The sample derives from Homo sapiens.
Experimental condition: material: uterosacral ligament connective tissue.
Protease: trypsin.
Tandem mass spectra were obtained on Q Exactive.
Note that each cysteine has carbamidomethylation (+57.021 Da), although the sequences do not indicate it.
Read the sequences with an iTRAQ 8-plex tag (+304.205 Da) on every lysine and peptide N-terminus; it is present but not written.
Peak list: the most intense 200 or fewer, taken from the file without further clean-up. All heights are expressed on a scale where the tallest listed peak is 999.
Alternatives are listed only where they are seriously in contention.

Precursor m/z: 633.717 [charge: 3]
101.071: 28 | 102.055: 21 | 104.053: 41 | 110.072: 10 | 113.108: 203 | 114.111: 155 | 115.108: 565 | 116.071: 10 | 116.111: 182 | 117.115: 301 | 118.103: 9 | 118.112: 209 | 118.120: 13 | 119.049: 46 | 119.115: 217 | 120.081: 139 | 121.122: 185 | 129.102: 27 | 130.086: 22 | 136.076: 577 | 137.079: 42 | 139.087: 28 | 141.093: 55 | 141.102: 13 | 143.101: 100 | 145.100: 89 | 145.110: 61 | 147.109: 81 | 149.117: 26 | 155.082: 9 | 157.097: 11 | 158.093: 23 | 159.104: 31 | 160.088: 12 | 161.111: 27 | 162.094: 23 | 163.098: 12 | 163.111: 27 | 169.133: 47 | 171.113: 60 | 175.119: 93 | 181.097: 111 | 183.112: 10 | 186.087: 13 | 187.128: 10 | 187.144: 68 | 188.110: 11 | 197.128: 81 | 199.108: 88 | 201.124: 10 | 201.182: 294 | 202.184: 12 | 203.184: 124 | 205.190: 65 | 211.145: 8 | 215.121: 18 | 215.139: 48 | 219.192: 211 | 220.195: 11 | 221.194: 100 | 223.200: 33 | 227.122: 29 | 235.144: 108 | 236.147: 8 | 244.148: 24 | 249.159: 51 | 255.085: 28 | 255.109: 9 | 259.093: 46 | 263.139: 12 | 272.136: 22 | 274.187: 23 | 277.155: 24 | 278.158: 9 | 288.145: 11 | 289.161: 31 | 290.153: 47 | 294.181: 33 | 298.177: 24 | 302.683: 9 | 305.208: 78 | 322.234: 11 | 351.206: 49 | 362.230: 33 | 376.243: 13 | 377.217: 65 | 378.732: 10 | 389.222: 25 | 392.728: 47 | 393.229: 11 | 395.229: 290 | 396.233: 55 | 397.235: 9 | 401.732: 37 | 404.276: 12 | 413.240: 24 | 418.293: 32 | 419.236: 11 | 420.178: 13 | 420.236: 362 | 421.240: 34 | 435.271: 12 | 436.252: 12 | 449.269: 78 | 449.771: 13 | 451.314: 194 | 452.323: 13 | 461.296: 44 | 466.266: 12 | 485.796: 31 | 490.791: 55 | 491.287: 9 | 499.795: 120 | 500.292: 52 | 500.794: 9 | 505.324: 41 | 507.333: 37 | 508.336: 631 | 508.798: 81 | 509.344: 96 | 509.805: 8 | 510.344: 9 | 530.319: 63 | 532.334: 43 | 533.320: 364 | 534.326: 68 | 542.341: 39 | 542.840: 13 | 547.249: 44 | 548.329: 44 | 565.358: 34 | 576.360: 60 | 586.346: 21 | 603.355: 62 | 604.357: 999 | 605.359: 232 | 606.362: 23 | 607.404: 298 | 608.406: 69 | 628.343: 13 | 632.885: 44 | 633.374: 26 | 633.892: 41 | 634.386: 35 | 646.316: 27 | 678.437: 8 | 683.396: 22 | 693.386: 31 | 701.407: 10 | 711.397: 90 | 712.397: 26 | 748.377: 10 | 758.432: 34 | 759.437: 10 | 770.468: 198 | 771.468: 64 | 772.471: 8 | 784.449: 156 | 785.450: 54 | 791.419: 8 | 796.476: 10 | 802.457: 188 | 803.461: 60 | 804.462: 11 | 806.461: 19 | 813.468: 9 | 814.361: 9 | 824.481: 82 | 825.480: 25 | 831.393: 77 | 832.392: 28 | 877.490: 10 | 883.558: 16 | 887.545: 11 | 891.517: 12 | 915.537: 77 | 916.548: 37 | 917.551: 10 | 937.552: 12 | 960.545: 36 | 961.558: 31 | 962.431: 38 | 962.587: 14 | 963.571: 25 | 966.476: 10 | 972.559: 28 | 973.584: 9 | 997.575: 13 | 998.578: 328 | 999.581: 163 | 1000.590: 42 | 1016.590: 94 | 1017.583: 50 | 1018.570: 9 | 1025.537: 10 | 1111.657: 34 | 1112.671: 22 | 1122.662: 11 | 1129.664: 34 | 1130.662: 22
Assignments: 451.314 y1 +K; 508.336 y2 +G; 607.404 y3 +V; 770.468 y4 +Y; 883.558 y5 +L; 420.236 b1 +D; 533.320 b2 +I; 604.357 b3 +A; 701.407 b4 +P; 802.457 b5 +T; 915.537 b6 +L; 1016.590 b7 +T; 1129.664 b8 +L; 586.346 b3-H2O; 683.396 b4-H2O; 784.449 b5-H2O; 998.578 b7-H2O; 1111.657 b8-H2O; 505.324 a2; 576.360 a3; 887.545 a6; 129.102 internal-VG-CO; 157.097 internal-VG; 171.113 internal-PT-CO; 181.097 internal-PT-H2O; 187.144 internal-TL-CO; 197.128 internal-TL-H2O; 199.108 internal-PT; 215.139 internal-TL; 235.144 internal-YV-CO; 249.159 internal-LY-CO; 263.139 internal-YV; 277.155 internal-LY; 413.240 internal-PTLT; 136.076 Imm-Y; 305.208 whole tag; 113.108 reporter ion; 114.111 reporter ion; 115.108 reporter ion; 116.111 reporter ion; 117.115 reporter ion; 118.103 reporter ion; 118.112 reporter ion; 118.120 reporter ion; 119.115 reporter ion; 121.122 reporter ion; 137.079 Imm-Y iso1; 236.147 internal-YV-CO iso1; 278.158 internal-LY iso1; 421.240 b1 iso1; 509.344 y2 iso1; 510.344 y2 iso2; 534.326 b2 iso1; 605.359 b3 iso1; 606.362 b3 iso2; 608.406 y3 iso1; 771.468 y4 iso1; 772.471 y4 iso2; 785.450 b5-H2O iso1; 803.461 b5 iso1; 804.462 b5 iso2; 916.548 b6 iso1; 917.551 b6 iso2; 999.581 b7-H2O iso1; 1000.590 b7-H2O iso2; 1130.662 b8 iso1
ID: DIAPTLTLYVGK - 99%
PTMs: only the fixed ones
Chemical formula: C74[13C]14H147N19[15N]2O24
Theoretical neutral mass: 1898.1338 Da
Explained intensity: 63%
Backbone bonds with an ion: 11 of 11
Neutral mass: 1898.129 Da